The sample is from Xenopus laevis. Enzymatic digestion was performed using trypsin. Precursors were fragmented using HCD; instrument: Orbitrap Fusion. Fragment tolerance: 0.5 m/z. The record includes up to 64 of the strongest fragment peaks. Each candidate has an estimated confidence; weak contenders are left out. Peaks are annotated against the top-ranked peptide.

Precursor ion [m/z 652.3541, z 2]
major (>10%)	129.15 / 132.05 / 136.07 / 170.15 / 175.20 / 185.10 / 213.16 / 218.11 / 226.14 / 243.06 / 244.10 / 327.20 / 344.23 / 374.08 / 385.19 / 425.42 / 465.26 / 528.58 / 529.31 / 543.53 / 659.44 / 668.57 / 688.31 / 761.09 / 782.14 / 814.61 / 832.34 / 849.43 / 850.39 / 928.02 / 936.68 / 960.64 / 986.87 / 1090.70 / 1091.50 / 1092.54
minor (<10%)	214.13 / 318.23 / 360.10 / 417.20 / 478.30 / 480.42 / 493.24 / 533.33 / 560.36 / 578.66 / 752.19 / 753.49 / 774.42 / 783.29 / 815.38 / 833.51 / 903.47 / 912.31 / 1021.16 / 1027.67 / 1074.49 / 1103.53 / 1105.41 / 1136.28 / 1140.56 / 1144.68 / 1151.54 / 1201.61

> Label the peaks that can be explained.
318.23 -> y3; 465.26 -> y4; 849.43 -> y8; 425.42 -> y8^2; 1091.50 -> y10; 213.16 -> b2; 327.20 -> b3; 129.15 -> y1-H2O; 243.06 -> y2-H2O; 560.36 -> y5-H2O; 1074.49 -> y10-NH3; 1140.56 -> b11-NH3; 185.10 -> a2; 850.39 -> y8+i; 1092.54 -> y10+i

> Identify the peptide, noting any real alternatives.
IVNQPSSLFGNK (confidence 0.99)